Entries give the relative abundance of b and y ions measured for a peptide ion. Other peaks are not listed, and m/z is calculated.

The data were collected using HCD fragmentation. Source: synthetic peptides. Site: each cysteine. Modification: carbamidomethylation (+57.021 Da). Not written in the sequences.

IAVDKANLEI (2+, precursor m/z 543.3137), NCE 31
(132.1019,41) [y1]  (185.1284,100) [b2]  (261.1445,4) [y2]  (284.1969,7) [b3]  (413.2451,6) [b8++]  (477.7664,14) [b9++]  (486.7717,6) [y9++]  (527.3188,2) [b5]  (598.3559,4) [b6]  (687.4036,6) [y6]
(712.3988,28) [b7]  (802.4305,28) [y7]  (825.4828,30) [b8]  (901.4989,79) [y8]  (954.5255,26) [b9]  (972.5360,40) [y9]

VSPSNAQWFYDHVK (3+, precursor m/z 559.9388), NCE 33
(147.1128,37) [y1]  (187.1077,78) [b2]  (246.1812,23) [y2]  (331.1689,8) [y5++]  (383.2401,46) [y3]  (404.7030,15) [y6++]  (485.2354,4) [b5]  (497.7427,7) [y7++]  (556.2725,5) [b6]  (597.2905,5) [y9++]
(654.3120,9) [y10++]  (661.3304,100) [y5]  (697.8280,12) [y11++]  (746.3544,62) [y12++]  (789.8704,11) [y13++]  (808.3988,87) [y6]  (994.4781,64) [y7]  (1122.5367,16) [y8]  (1193.5739,10) [y9]  (1307.6167,8) [y10]
(1394.6488,8) [y11]

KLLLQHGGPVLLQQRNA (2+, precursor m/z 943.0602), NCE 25
(468.3544,20) [b4]  (488.2576,20) [y4]  (596.4130,44) [b5]  (616.3162,27) [y5]  (645.3573,16) [y12++]  (729.4002,16) [y6]  (733.4719,51) [b6]  (765.9286,53) [y14++]  (790.4934,22) [b7]  (822.4706,98) [y15++]
(841.5148,20) [b15++]  (842.4843,20) [y7]  (847.5148,22) [b8]  (879.0127,51) [y16++]  (1038.6055,16) [y9]  (1043.6360,16) [b10]  (1095.6270,40) [y10]  (1152.6484,100) [y11]  (1156.7201,18) [b11]  (1269.8042,16) [b12]
(1289.7073,60) [y12]  (1417.7659,18) [y13]

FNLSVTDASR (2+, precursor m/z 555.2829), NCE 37
(175.1190,16) [y1]  (262.1186,100) [b2]  (262.1510,5) [y2]  (333.1881,60) [y3]  (375.2027,6) [b3]  (448.2150,12) [y4]  (462.2347,1) [b4]  (549.2627,49) [y5]  (648.3311,47) [y6]  (735.3632,93) [y7]
(848.4472,47) [y8]  (962.4902,9) [y9]

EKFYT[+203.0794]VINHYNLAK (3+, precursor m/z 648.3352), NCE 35
(147.1128,39) [y1]  (218.1499,42) [y2]  (258.1448,40) [b2]  (331.2340,13) [y3]  (373.2032,7) [y6++]  (405.2133,100) [b3]  (430.2247,5) [y7++]  (445.2769,33) [y4]  (486.7667,9) [y8++]  (536.3009,8) [y9++]
(568.2766,23) [b4]  (608.3402,47) [y5]  (745.3992,46) [y6]  (843.4303,13) [y12++]  (859.4421,64) [y7]  (972.5261,66) [y8]  (1071.5946,41) [y9]

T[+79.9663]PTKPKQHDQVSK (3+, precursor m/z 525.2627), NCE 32
(147.1128,60) [y1]  (234.1448,39) [y2]  (333.2133,10) [y3]  (357.1825,24) [y6++]  (421.2118,16) [y7++]  (461.2718,23) [y4]  (533.7856,100) [y9++]  (576.2988,42) [y5]  (597.8331,56) [y10++]  (648.3569,47) [y11++]
(696.8834,65) [y12++]  (713.3577,49) [y6]  (841.4163,22) [y7]  (1066.5640,26) [y9]

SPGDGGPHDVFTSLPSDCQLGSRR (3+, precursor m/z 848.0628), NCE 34
(175.1190,48) [y1]  (185.0921,22) [b2]  (242.1135,13) [b3]  (357.1405,12) [b4]  (410.6646,10) [b9++]  (414.1619,3) [b5]  (438.7271,100) [y7++]  (460.1989,4) [b10++]  (471.1834,5) [b6]  (475.2736,7) [y4]
(588.2830,51) [y10++]  (644.8250,8) [y11++]  (688.3410,10) [y12++]  (705.2951,7) [b8]  (738.8648,24) [y13++]  (812.3990,51) [y14++]  (820.3220,14) [b9]  (861.9332,74) [y15++]  (876.4468,32) [y7]  (919.4467,67) [y16++]
(987.9761,22) [y17++]  (991.4738,5) [y8]  (1036.5026,32) [y18++]  (1065.0133,11) [y19++]  (1066.4589,11) [b11]  (1078.5059,5) [y9]  (1093.5240,33) [y20++]  (1151.0375,9) [y21++]  (1167.5065,5) [b12]  (1175.5586,17) [y10]
(1179.5482,21) [y22++]  (1184.5348,5) [b23++]  (1254.5386,4) [b13]  (1367.6227,4) [b14]

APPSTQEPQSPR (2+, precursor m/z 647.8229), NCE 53
(169.0972,49) [b2]  (175.1190,74) [y1]  (266.1499,4) [b3]  (272.1717,52) [y2]  (359.2037,22) [y3]  (487.2623,8) [y4]  (515.2516,6) [y9++]  (584.3151,100) [y5]  (612.3044,5) [y11++]  (713.3577,9) [y6]
(841.4163,8) [y7]  (942.4639,6) [y8]  (1029.4960,14) [y9]  (1126.5487,6) [y10]

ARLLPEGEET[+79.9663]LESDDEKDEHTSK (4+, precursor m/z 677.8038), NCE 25
(147.1128,2) [y1]  (276.1868,5) [b5++]  (340.7081,4) [b6++]  (369.2189,8) [b7++]  (433.7402,15) [b8++]  (454.3136,58) [b4]  (472.2514,3) [y4]  (487.2329,9) [y8++]  (498.2614,7) [b9++]  (544.7463,3) [y9++]
(588.7684,4) [b10++]  (601.2940,3) [y5]  (602.2598,6) [y10++]  (614.9141,5) [y15+++]  (645.3105,8) [b11++]  (645.7759,35) [y11++]  (676.9354,6) [y17+++]  (680.4090,26) [b6]  (709.8318,4) [b12++]  (710.2971,100) [y12++]
(737.4304,13) [b7]  (752.3005,17) [y19+++]  (766.8392,26) [y13++]  (857.3462,12) [y14++]  (866.4730,25) [b8]  (921.8675,8) [y15++]  (995.5156,6) [b9]  (1014.8995,11) [y17++]

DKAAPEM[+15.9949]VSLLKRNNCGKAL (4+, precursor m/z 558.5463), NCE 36
(132.1019,39) [y1]  (203.1390,21) [y2]  (242.1317,4) [b5++]  (244.1292,33) [b2]  (306.6530,7) [b6++]  (315.1663,29) [b3]  (331.2340,7) [y3]  (380.1707,15) [b7++]  (386.2034,57) [b4]  (388.2554,5) [y4]
(391.8889,3) [y10+++]  (429.5836,4) [y11+++]  (458.5942,13) [y12+++]  (466.7402,3) [y8++]  (483.2562,10) [b5]  (491.6170,6) [y13+++]  (530.7877,23) [y9++]  (540.6288,4) [y14+++]  (548.2861,4) [y5]  (583.6431,3) [y15+++]
(587.3297,41) [y10++]  (612.2988,37) [b6]  (615.9940,100) [y16+++]  (639.6730,19) [y17+++]  (643.8717,28) [y11++]  (650.3525,5) [b12++]  (687.3878,73) [y12++]  (728.4030,5) [b13++]  (736.9219,32) [y13++]  (759.3342,16) [b7]
(810.4396,11) [y14++]  (874.9609,11) [y15++]  (923.4873,9) [y16++]  (932.4731,4) [y8]  (1060.5680,4) [y9]  (1173.6521,2) [y10]